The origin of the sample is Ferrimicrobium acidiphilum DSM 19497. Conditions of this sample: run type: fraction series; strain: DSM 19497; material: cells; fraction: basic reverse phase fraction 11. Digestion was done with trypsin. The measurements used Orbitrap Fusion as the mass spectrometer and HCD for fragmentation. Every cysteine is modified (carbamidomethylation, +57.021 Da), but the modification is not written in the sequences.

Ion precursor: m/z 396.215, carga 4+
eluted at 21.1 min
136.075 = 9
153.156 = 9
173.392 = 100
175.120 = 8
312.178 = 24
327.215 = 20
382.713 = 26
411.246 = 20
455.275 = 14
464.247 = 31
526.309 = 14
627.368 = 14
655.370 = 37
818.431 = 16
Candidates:
1) RLGAGATHYPFVHR: high, 99%
Modifications: none
Molecular formula: C72H108N24O17
Theoretical neutral mass: 1580.8324 Da
Source protein: Protein-export membrane protein SecF (secF, A0A0D8FY72)
Taxon: Ferrimicrobium acidiphilum
Observed mass: 1580.831 Da
Order not shown by the fragments: R1-G3, A4-G5, P10-F11
What each peak is: 655.37 (y5), 464.25 (b9²⁺), 382.71 (b8²⁺), 312.18 (y2), 327.22 (b3), 411.25 (y3), 818.43 (y6), 526.31 (b6), 627.37 (b7), 455.28 (b5), 136.08 (immonium Y), 175.12 (y1)